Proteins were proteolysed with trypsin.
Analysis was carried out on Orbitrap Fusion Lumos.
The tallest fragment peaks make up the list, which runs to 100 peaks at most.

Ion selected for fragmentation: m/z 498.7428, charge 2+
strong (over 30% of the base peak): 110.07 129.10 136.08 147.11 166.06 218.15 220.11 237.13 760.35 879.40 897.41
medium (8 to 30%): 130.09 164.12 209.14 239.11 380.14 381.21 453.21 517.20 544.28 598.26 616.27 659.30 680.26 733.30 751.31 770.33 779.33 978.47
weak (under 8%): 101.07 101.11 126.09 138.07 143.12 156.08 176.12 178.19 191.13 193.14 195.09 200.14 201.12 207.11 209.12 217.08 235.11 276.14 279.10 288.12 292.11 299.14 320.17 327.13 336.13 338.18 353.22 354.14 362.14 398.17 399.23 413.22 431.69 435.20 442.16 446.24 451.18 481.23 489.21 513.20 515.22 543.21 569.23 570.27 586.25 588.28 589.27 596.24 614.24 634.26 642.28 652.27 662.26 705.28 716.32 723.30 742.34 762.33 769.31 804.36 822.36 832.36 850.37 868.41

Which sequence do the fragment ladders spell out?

Precursor (2+) at m/z 498.7428: neutral mass 995.471 Da.

Starting from water plus a proton (19.018), the y series reads from the C-terminus:
y1 147.11: +128.09 = K
y2 218.15: +71.04 = A
y3 381.21: +163.06 = Y
y4 544.28: +163.07 = Y
y5 659.30: +115.02 = D
y6 760.35: +101.05 = T
y7 897.41: +137.06 = H
Spacing between the final y ion and MH+: 99.07 = V

With a proton (1.007) as the starting point, the b ladder from the N-terminus reads:
b2 237.13: +236.12 = a gap, perhaps H + V
b3 338.18: +101.05 = T
b4 453.21: +115.03 = D
b5 616.27: +163.06 = Y
b6 779.33: +163.06 = Y
b7 850.37: +71.04 = A
Remainder from the last b ion to MH+ minus water: 128.10 = K

VHTDYYAK, calculated mass 995.471 Da, is the peptide that was matched.

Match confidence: almost certain, 99%
Assigned peaks: immonium K (101.11); immonium H (110.07); y_1-H2O (129.10); y_1-NH3 (130.09); immonium Y (136.08); y_1 (147.11); y_2-H2O (200.14); y_2-NH3 (201.12); int YA-CO (207.11); a_2 (209.14); int TD (217.08); y_2 (218.15); int YA (235.11); b_2 (237.13); int HT (239.11); int DY (279.10); int YY-CO (299.14); b_3-H2O (320.17); int YY (327.13); int HTD-H2O (336.13); b_3 (338.18); int HTD (354.14); int TDY-H2O (362.14); int TDY (380.14); y_3 (381.21); int YYA (398.17); b_4-H2O (435.20); int DYY (442.16); b_4 (453.21); int HTDY (517.20); int TDYY (543.21); y_4 (544.28); a_5 (588.28); b_5-H2O (598.26); b_5 (616.27); y_5-NH3 (642.28); y_5 (659.30); y_6-H2O (742.34); y_6 (760.35); b_6 (779.33); b_7-H2O (832.36); b_7 (850.37); y_7-H2O (879.40); y_7 (897.41)